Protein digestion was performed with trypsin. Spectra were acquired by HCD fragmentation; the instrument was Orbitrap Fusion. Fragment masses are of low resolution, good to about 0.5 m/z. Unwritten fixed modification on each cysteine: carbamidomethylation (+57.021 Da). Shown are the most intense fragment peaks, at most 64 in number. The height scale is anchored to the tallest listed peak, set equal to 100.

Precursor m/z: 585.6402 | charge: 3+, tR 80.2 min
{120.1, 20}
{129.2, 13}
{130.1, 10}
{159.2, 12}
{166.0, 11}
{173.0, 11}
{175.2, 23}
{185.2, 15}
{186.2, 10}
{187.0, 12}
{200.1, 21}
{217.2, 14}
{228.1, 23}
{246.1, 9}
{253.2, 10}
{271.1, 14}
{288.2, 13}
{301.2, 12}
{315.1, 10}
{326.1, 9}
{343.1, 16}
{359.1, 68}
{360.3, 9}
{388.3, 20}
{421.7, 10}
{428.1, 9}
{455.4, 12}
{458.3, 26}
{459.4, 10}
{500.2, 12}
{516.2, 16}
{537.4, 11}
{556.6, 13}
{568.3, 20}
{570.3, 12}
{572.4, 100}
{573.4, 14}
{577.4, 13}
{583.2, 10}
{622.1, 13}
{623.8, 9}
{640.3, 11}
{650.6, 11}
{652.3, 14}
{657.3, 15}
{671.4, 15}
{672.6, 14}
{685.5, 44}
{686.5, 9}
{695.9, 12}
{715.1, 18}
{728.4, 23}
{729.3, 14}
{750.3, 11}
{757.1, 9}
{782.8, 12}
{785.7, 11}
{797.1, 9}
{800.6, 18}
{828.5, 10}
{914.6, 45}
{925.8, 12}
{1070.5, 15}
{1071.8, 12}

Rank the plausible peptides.
AQGDLDGALNDLNVAIR - near certain, 99%

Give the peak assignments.
175.2 y1 | 200.1 b2 | 288.2 y2 | 359.1 y3 | 360.3 y3 isotope | 458.3 y4 | 459.4 y4 isotope | 572.4 y5 | 573.4 y5 isotope | 640.3 b7-NH3 or b13-H2O^2+ | 657.3 b7 | 685.5 y6 | 686.5 y6 isotope | 728.4 b8 | 729.3 b8 isotope | 800.6 y7 | 914.6 y8 | 1070.5 b11

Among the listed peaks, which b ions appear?
b2, b7, b8 and b11.

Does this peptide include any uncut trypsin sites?
Zero missed sites.

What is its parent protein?
Tetratricopeptide repeat protein (KEC54_11290, A0AAX3WKN8), residues 148 to 164; the same sequence is also encoded elsewhere (other genes: 2).